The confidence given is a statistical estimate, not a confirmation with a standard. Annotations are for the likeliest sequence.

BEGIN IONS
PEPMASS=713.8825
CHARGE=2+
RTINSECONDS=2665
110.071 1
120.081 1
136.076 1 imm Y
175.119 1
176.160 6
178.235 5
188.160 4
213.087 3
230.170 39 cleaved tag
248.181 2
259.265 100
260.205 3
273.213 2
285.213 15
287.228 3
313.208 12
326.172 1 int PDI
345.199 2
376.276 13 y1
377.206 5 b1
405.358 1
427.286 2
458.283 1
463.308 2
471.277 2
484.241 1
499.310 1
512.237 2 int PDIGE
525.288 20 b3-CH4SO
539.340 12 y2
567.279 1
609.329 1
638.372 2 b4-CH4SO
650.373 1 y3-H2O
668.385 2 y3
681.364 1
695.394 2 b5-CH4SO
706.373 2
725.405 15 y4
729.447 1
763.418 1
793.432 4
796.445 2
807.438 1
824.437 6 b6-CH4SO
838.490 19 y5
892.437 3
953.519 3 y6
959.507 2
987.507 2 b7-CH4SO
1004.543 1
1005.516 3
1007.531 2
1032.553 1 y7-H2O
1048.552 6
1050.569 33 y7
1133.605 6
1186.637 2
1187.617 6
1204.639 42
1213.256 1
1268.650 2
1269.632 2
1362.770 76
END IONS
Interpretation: (tmt)-M(ox)PDIGEYK(tmt)
ID confidence: good, 90%
Modifications: a TMT 6/10/11-plex tag on the N-terminus, oxidation on M1 and a TMT 6/10/11-plex tag on K8
Molecular formula: C58[13C]8H105N11[15N]2O19S
Matched intensity: 35%
Protein: Iron-sulfur cluster assembly protein SufB (sufB, O32162)
Location: 5-12

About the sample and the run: This sample is of Bacillus subtilis PY79 origin. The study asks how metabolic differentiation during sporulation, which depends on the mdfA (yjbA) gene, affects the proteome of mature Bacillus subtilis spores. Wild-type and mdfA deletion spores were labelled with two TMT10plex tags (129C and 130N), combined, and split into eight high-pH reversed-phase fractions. Experimental condition: strain: PY79; material: mature spores; extract: high pH reversed-phase peptide fraction; fraction: 3. Proteolytic enzyme: trypsin. For these measurements the instrument was Orbitrap Fusion.